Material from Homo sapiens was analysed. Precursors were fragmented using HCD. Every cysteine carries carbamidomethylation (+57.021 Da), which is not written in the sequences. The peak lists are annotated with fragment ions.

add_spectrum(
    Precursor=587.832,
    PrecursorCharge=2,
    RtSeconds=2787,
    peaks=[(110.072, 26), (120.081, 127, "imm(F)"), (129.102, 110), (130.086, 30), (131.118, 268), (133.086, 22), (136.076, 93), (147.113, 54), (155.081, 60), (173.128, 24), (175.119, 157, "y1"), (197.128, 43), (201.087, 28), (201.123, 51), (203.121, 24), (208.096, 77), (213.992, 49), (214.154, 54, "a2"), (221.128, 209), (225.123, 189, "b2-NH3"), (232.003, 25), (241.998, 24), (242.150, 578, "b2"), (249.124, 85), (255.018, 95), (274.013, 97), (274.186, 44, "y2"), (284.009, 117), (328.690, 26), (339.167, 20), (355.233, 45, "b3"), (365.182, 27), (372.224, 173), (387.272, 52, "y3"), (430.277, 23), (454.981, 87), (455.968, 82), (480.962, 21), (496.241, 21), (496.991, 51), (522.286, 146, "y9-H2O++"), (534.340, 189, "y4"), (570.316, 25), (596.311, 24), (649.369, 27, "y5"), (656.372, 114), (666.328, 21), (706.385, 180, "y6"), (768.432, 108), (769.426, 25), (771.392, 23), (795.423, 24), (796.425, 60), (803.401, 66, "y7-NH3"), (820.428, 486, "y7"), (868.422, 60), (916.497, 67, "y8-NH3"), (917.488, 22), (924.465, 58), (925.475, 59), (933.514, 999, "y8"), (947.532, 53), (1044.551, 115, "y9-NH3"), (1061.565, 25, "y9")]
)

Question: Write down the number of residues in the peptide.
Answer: The peptide is 10 residues long.

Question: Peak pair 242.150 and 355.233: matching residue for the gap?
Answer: It works out to 113.083, which fits leucine or isoleucine (L/I) (residue mass 113.084).

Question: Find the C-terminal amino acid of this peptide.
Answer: It is arginine (R).

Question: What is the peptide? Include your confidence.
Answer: {"LQLNGDFLVR": "very high, 99%"}

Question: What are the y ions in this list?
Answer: y1, y2, y3, y4, y5, y6, y7, y8 and y9.

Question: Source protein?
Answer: SHC-transforming protein 1 (SHC1, P29353), residues 502 to 511.

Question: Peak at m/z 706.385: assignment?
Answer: Peak m/z 706.385 -> y6: the last 6 residues (GDFLVR), charge 1+.